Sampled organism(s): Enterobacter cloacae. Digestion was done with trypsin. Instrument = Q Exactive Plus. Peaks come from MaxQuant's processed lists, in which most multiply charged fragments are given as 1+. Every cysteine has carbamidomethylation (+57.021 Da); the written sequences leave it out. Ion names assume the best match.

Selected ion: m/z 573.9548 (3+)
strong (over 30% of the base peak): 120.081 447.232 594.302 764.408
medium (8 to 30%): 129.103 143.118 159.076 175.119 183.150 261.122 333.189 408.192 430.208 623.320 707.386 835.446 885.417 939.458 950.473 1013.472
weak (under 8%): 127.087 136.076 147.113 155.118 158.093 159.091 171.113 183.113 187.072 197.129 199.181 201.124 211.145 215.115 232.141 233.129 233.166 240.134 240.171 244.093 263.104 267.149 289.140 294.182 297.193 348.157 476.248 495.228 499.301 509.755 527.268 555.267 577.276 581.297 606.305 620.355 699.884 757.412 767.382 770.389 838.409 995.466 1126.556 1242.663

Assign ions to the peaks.
175.119 y1 | 232.141 y2 | 333.189 y3 | 447.232 y4 | 594.302 y5 | 707.386 y6 | 764.408 y7 | 835.446 y8 | 950.473 y9 | 476.248 b4 | 623.320 b5 | 770.389 b6 | 885.417 b7 | 1013.472 b9 | 1126.556 b10 | 158.093 y1-NH3 | 215.115 y2-NH3 | 430.208 y4-NH3 | 577.276 y5-NH3 | 289.140 y5-NH3^2+ | 995.466 b9-H2O | 555.267 b10-NH3^2+ | 143.118 internal GL-CO | 159.076 internal TG | 171.113 internal GL | 187.072 internal N[Deamidated]A | 233.129 internal PY-CO | 244.093 internal N[Deamidated]AG | 261.122 internal PY | 263.104 internal FN[Deamidated] | 348.157 internal SPY | 408.192 internal PYF | 495.228 internal SPYF | 120.081 Imm-F | 136.076 Imm-Y

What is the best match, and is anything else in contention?
KSPYFFN[Deamidated]AGLFNTGR, probability 0.99

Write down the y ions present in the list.
y1, y2, y3, y4, y5, y6, y7, y8 and y9.

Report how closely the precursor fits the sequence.
The calculated m/z equals 573.9545; accordingly, the error equals +0.5 ppm.

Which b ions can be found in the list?
b4, b5, b6, b7, b9 and b10.